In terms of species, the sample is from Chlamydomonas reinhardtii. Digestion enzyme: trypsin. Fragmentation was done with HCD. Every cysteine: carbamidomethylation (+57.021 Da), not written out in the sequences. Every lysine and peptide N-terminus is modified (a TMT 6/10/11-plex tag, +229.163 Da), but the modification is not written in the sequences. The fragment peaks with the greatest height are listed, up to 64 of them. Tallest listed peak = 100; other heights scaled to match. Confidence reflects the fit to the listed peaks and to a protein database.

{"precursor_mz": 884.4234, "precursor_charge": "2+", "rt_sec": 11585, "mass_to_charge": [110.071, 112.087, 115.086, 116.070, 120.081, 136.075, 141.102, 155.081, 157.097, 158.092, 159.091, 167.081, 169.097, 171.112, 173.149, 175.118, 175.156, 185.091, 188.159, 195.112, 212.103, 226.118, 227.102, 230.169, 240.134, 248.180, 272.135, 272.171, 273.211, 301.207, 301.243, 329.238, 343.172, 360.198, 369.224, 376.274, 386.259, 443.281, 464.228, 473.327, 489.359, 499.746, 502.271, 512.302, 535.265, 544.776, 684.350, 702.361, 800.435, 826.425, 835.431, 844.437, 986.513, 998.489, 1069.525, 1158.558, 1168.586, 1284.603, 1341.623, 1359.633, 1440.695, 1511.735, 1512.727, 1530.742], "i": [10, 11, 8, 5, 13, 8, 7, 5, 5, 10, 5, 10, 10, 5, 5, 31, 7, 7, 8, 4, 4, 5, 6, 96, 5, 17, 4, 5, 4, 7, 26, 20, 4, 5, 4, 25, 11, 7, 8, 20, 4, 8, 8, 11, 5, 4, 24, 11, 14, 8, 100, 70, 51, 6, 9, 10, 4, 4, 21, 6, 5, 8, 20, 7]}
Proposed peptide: VGGS(ph)GDWGAAVAAAGGR
Confidence: 99%
Runners-up: n/a
Modifications: phosphorylation on S4; Bond coverage: 9 of 16; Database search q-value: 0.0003; From protein: Uncharacterized protein (CHLRE_17g720800v5, A0A2K3CQC1); Location: 422-438; Species: Chlamydomonas reinhardtii; Precursor neutral mass: 1766.832 Da
Explained peaks:
112.087,imm(R-NH3)
158.092,y1-NH3
159.091,imm(W)
171.112,int AV
175.118,y1
230.169,intact tag
272.135,y3-NH3
301.243,a1
329.238,b1
343.172,y4-NH3
360.198,y4
386.259,b2
443.281,b3
502.271,y6
512.302,b4-H3PO4
684.350,b6-H3PO4
800.435,y10
835.431,precursor-H3PO4++
986.513,y11
998.489,b9-H3PO4
1069.525,b10-H3PO4
1158.558,y13
1168.586,b11-H3PO4
1284.603,y15-H3PO4
1341.623,y16-H3PO4